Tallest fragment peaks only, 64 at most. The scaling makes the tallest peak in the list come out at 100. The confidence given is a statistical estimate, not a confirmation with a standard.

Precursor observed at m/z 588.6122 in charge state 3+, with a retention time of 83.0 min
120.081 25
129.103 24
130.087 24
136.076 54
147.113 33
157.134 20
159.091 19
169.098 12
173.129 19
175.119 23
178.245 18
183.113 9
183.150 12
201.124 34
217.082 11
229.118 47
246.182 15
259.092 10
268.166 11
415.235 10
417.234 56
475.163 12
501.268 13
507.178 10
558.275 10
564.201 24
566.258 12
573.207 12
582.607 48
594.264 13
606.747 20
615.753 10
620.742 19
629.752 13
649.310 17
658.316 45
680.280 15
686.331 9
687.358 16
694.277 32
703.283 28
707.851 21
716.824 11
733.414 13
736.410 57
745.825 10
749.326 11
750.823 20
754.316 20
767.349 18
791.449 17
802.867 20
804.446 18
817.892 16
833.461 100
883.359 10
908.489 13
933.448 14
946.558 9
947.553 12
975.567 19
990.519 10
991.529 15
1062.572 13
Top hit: EGYVAEATGDNIFIVK, carrying a calcium ion in place of two protons (+37.947 Da) at an undetermined site, tentative
Measured neutral mass: 1762.815 Da
Peak identities:
147.113,y1
246.182,y2
558.275,y10²⁺
658.316,y12²⁺
707.851,y13²⁺
817.892,y15²⁺
129.103,y1-H2O
130.087,y1-NH3
649.310,y12-H2O²⁺
582.607,parent-H2O³⁺
120.081,imm. F
136.076,imm. Y

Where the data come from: The sample was prepared from Moorella thermoacetica ATCC 39073. Protein digestion was performed with trypsin. Instrument: Orbitrap Fusion Lumos; fragmentation: HCD.